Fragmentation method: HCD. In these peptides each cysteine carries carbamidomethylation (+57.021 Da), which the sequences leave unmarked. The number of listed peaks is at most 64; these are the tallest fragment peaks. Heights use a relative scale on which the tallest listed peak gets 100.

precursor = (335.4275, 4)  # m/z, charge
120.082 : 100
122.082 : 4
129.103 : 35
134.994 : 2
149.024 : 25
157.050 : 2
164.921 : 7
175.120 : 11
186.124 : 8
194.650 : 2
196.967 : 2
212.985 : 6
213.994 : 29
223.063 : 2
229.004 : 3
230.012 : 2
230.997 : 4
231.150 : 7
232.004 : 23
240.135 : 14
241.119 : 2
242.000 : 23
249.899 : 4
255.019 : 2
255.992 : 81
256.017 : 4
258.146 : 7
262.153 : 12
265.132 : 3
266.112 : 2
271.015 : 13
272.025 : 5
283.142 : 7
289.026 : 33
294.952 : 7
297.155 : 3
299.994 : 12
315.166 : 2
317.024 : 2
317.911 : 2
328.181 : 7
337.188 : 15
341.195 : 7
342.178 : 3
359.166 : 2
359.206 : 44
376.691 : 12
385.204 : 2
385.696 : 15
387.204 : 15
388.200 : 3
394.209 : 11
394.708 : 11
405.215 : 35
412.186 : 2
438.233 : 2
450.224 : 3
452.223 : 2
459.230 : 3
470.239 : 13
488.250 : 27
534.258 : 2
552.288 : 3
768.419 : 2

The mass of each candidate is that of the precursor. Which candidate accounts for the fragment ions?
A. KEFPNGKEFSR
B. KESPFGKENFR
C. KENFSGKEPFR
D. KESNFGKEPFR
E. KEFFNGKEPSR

E, peptide KEFFNGKEPSR. Matched b and y ion counts: 4 for A, 4 for B, 2 for C, 2 for D and 9 for E.

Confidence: high
Identified fragments:
| m/z | ion |
|---|---|
| 120.08 | F immonium |
| 359.21 | y3 |
| 405.22 | b3 |
| 488.25 | y4 |
| 385.70 | y7-NH3++ |
| 387.20 | b3-H2O |
| 337.19 | y6++ |
| 240.14 | b2-H2O |
| 470.24 | y4-H2O |
| 262.15 | y2 |
| 175.12 | y1 |
| 394.21 | y7++ |
| 186.12 | int GK |
| 258.15 | b2 |
| 341.20 | y3-H2O |
| 328.18 | y6-H2O++ |
| 459.23 | y8-NH3++ |
| 297.16 | int GKE-H2O |
| 342.18 | y3-NH3 |
| 552.29 | b4 |
| 241.12 | b2-NH3 |
| 385.20 | y7-H2O++ |
| 315.17 | int GKE |